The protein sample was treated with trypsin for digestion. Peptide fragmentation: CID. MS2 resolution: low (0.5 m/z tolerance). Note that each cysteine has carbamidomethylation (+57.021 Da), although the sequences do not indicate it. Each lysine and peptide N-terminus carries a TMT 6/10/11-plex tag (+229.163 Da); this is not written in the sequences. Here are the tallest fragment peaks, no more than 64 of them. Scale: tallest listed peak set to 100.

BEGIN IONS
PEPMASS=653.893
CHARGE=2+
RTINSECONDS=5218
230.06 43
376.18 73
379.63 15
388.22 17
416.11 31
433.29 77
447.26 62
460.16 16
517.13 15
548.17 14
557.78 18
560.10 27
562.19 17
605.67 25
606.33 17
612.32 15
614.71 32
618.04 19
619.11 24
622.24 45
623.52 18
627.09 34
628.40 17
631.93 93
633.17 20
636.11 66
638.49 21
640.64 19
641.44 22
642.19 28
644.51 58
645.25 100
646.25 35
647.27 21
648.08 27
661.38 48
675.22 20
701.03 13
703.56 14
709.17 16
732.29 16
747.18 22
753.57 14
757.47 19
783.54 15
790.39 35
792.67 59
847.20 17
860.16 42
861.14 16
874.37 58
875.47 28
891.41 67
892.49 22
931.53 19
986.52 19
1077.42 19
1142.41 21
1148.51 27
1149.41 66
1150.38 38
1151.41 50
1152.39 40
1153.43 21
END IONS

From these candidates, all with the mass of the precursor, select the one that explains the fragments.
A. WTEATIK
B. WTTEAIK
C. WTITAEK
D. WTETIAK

The answer is D.

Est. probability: 99%
Annotated peaks: 376.18 = y1+, 388.22 = a1+, 416.11 = b1+, 447.26 = y2+, 517.13 = b2+, 644.51 = prec-H2O++, 661.38 = y4+, 747.18 = b4+, 790.39 = y5+, 891.41 = y6+, 892.49 = y6+ iso1, 931.53 = b6+